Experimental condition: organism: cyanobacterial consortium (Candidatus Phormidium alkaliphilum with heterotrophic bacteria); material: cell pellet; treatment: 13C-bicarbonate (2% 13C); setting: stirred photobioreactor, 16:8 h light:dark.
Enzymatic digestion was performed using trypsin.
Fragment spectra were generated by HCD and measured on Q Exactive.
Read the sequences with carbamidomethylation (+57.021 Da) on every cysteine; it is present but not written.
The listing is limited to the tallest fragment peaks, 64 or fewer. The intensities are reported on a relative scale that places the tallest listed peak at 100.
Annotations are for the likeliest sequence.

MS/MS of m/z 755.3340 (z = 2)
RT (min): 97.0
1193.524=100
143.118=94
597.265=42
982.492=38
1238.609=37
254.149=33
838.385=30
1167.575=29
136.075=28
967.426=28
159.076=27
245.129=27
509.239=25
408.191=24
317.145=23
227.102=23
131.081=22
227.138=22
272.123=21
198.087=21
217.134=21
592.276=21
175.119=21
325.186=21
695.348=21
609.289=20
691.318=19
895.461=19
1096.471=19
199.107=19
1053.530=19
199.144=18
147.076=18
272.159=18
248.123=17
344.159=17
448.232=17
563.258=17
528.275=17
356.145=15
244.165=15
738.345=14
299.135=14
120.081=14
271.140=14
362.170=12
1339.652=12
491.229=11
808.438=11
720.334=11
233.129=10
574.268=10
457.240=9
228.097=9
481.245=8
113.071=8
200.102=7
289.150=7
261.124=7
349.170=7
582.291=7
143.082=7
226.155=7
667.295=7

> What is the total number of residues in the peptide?
Peptide length = 13 residues.

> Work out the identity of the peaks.
m/z 175.119: y(1)
m/z 448.232: y(3)
m/z 563.258: y(4)
m/z 691.318: y(5)
m/z 838.385: y(6)
m/z 967.426: y(7)
m/z 1096.471: y(8)
m/z 1193.524: y(9)
m/z 597.265: y(9)++
m/z 159.076: b(2)
m/z 317.145: b(4)
m/z 667.295: y(11)-H2O++
m/z 198.087: b(3)-H2O
m/z 299.135: b(4)-H2O
m/z 131.081: a(2)
m/z 289.150: a(4)
m/z 356.145: internal PEE
m/z 120.081: imm. F

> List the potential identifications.
ASGTPEEFQDCLR
Assignment confidence: firm, 99%

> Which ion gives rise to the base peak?
The ion observed at m/z 1193.524 is y(9). It represents the last 9 residues (PEEFQDCLR), charge 1+.

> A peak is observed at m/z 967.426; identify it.
The peak at m/z 967.426 belongs to y(7), i.e. the last 7 residues (EFQDCLR), charge 1+.